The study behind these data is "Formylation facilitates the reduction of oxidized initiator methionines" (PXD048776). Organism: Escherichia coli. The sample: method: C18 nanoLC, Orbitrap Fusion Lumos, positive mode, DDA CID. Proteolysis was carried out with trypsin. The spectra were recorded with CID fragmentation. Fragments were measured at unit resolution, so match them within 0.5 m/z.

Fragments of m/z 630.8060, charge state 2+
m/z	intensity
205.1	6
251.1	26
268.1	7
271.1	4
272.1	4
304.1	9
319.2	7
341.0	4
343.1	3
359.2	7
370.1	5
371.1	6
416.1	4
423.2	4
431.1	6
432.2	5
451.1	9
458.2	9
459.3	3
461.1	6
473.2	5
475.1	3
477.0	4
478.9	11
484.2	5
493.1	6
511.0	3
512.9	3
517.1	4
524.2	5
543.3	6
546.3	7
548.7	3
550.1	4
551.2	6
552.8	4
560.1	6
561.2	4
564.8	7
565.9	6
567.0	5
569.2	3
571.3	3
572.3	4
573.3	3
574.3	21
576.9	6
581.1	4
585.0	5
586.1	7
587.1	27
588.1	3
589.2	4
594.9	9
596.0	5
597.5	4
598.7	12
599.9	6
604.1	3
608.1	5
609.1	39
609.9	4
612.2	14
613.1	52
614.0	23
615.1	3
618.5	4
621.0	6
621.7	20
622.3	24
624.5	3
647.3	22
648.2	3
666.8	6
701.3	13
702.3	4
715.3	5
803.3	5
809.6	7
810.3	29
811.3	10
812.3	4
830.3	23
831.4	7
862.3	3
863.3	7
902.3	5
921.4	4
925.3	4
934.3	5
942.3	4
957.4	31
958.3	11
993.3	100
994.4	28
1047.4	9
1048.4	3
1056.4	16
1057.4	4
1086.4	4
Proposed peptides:
  GM[Oxidation]VFYTNLGSR [firm, 99%]
Theoretical neutral mass: 1259.5969 Da | Error: +0.5 ppm | Matched intensity: 20% | Cleavages seen: 8 of 10 | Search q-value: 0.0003 | Taxon: Escherichia coli | Order not fixed by the main ion series: G1-M2, G9-S10
Peak labels: 319.2 = y3 | 432.2 = y4 | 546.3 = y5 | 647.3 = y6 | 810.3 = y7 | 957.4 = y8 | 1056.4 = y9 | 304.1 = b3 | 451.1 = b4 | 715.3 = b6 | 942.3 = b8 | 1086.4 = b10 | 925.3 = b8-17 | 423.2 = a4 | 621.7 = parent-18^2 | 648.2 = y6 13C | 958.3 = y8 13C | 1057.4 = y9 13C